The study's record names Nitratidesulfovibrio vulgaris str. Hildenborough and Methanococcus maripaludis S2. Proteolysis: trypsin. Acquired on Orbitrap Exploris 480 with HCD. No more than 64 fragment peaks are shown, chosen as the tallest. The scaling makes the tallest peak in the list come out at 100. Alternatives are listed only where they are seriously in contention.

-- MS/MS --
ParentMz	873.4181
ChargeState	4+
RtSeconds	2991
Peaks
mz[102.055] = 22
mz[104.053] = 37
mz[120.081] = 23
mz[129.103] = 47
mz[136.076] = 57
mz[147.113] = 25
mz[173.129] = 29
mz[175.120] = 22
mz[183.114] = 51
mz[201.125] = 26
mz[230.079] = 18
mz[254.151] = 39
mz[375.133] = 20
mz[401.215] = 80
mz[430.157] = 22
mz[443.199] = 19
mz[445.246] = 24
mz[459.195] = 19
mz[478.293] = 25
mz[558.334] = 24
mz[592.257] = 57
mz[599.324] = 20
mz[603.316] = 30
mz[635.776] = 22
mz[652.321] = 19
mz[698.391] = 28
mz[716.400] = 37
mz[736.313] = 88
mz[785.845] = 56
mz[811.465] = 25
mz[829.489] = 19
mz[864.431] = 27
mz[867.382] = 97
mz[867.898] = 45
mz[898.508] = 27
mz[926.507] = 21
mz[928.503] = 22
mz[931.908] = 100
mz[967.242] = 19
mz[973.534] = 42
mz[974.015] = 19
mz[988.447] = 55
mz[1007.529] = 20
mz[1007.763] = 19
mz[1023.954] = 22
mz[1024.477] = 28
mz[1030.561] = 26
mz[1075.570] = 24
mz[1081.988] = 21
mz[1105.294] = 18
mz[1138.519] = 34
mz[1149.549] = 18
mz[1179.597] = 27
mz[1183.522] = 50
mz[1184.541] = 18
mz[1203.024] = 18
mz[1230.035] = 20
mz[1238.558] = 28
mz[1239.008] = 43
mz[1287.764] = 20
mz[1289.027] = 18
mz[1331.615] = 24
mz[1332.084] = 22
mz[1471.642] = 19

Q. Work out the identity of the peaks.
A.
E immonium 102.055
M immonium 104.053
Y immonium 136.076
a2 173.129
y1 175.120
b2-H2O 183.114
b2 201.125
int. ND 230.079
b3-H2O 254.151
y3 401.215
int. AEND 430.157
int. PAYL 445.246
int. PAYLI 558.334
y10(2+) 592.257
b6 603.316
y11(2+) 635.776
y5 652.321
b7-H2O 698.391
b7 716.400
y13(2+) 736.313
y14(2+) 785.845
b8-H2O 811.465
b8 829.489
y15(2+) 867.382
b9-H2O 898.508
y16(2+) 931.908
y17(2+) 988.447
y18(2+) 1023.954
y20(2+) 1138.519
y10 1183.522
y21(2+) 1203.024
y22-NH3(2+) 1230.035
y22(2+) 1238.558
y13 1471.642

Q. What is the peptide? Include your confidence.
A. {"VTAPAYLISVAENDAIEYVSNSPM[Oxidation]ASENHPER": 0.99}

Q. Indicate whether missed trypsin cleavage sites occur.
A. Zero.

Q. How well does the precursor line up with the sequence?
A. With a calculated m/z of 873.4162, the error comes to +2.1 ppm.

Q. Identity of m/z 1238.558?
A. The signal at m/z 1238.558 is annotated y22(2+): the last 22 residues (AENDAIEYVSNSPMASENHPER), charge 2+.